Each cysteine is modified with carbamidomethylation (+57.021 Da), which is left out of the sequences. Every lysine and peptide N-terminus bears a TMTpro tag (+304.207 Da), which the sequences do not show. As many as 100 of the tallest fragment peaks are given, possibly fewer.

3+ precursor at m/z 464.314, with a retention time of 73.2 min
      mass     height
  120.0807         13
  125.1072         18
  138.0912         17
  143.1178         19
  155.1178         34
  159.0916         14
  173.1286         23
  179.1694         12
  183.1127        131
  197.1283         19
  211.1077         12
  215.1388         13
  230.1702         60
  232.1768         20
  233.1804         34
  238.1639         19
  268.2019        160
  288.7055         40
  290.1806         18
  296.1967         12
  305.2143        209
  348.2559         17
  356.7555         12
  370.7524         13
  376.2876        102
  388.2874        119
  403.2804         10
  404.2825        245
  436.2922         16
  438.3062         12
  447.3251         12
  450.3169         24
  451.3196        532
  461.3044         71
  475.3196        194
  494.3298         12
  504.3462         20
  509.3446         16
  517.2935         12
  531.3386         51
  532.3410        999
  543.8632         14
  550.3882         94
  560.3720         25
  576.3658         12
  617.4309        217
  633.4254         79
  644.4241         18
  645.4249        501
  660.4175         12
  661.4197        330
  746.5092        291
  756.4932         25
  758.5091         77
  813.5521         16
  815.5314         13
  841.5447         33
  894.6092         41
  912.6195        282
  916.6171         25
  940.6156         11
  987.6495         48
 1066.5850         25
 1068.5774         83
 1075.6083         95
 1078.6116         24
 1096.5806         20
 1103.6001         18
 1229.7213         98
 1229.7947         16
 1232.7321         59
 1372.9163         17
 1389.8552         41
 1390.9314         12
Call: VAGILT[Dehydrated]VK
Confidence in the match: very likely
Next best: n/a
Modified residues: dehydration on T6; Intensity explained: 69%; Bond coverage: 7 of 7; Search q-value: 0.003; Species: Rattus norvegicus
Peak identities: {"b3": 532.3410, "y1": 451.3196, "b4": 645.4249, "y4": 746.5092, "a7": 912.6195, "b1": 404.2825, "a4": 617.4309, "whole tag": 305.2143, "b2": 475.3196, "internal T[Dehydrated]V": 183.1127, "a1": 376.2876, "y2": 550.3882, "y3": 633.4254, "b5": 758.5091, "y7": 987.6495, "internal T[Dehydrated]V-CO": 155.1178, "b6": 841.5447, "y6": 916.6171, "a3": 504.3462, "internal LT[Dehydrated]": 197.1283, "a6": 813.5521, "parent": 1390.9314, "a2": 447.3251, "y7++": 494.3298, "internal LT[Dehydrated]V": 296.1967, "b7": 940.6156}

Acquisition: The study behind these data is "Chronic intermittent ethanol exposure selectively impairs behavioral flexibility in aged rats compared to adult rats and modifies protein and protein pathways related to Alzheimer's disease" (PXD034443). The sample was obtained from Rattus norvegicus. The sample: material: hippocampus; time: aged (70 weeks old at start); tmt mix: ethanol gavage and water gavage rats; fraction: 22. The enzyme used for digestion was trypsin. The instrument used was Q Exactive HF.